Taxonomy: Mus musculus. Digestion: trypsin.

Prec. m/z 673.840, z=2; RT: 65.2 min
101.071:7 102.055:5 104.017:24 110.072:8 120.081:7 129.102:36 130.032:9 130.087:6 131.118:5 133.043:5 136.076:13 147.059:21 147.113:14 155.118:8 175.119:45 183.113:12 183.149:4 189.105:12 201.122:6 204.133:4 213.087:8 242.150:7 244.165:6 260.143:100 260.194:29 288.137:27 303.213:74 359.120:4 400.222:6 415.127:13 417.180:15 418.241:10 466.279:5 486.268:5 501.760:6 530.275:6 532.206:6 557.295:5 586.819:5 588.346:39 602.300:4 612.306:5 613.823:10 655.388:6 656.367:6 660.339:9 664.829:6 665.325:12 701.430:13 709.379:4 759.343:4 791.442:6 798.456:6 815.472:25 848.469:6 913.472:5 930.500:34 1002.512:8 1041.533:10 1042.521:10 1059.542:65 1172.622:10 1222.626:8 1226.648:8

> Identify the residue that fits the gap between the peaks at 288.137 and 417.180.
A gap of 129.043 fits glutamate (E), residue mass 129.043.

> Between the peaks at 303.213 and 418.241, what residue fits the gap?
Taking the difference yields 115.028, in agreement with aspartate (D), residue mass 115.027.

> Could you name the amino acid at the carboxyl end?
Arginine, i.e. R.

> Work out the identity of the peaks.
y1 175.119
y2 303.213
y3 418.241
y5 588.346
y6 701.430
y7 815.472
y8 930.500
y9 1059.542
y9(2+) 530.275
y10 1172.622
y10(2+) 586.819
b2 288.137
b3 417.180
b4 532.206
y8-NH3 913.472
y9-H2O 1041.533
y9-NH3 1042.521
a1 147.059
a2 260.143
p-H2O(2+) 664.829
p-NH3(2+) 665.325
internal EDN 359.120
imm(E) 102.055

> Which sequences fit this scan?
{"C(pam)LEDNLGIDKR": "90%"}

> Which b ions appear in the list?
b2, b3 and b4.

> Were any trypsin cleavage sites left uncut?
Cleavage was missed after K10, for a total of 1.

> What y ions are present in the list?
y1, y2, y3, y5, y6, y7, y8, y9 and y10.

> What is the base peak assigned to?
Assignment for m/z 260.143: a2, i.e. the first 2 residues (CL), charge 1+, minus CO.